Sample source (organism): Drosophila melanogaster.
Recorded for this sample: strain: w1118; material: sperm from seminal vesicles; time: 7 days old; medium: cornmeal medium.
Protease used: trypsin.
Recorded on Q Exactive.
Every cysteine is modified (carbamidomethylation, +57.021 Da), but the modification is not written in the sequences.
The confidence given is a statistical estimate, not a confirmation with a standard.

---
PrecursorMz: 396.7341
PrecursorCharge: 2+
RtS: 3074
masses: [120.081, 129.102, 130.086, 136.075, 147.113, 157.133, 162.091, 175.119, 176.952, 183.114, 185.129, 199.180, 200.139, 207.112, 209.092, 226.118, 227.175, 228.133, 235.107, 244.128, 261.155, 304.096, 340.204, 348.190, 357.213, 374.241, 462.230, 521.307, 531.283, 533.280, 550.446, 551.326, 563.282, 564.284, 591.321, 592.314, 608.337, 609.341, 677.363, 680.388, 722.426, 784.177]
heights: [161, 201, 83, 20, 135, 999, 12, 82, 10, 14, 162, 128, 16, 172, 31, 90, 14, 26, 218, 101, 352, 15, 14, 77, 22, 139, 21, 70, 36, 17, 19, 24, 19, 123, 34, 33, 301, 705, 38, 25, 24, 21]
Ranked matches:
1. AISFLNK | fairly high, 95%
Modifications: none
Theoretical neutral mass: 791.4541 Da
Precursor mass error: -0.6 ppm
Intensity explained: 68%
Bond coverage: 5 of 6
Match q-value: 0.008
From protein: Apolipophorins (apolpp, Q9V496)
Protein positions: 2304-2310
Peak identities: y1 +K 147.113, y2 +N 261.155, y3 +L 374.241, y4 +F 521.307, y5 +S 608.337, b2 +AI 185.129, y1-H2O 129.102, y1-NH3 130.086, y2-NH3 244.128, y3-NH3 357.213, a2 157.133, int LN-CO 200.139, int SF-CO 207.112, int LN 228.133, int SF 235.107, int ISF 348.190, int SFLN 462.230, F immonium 120.081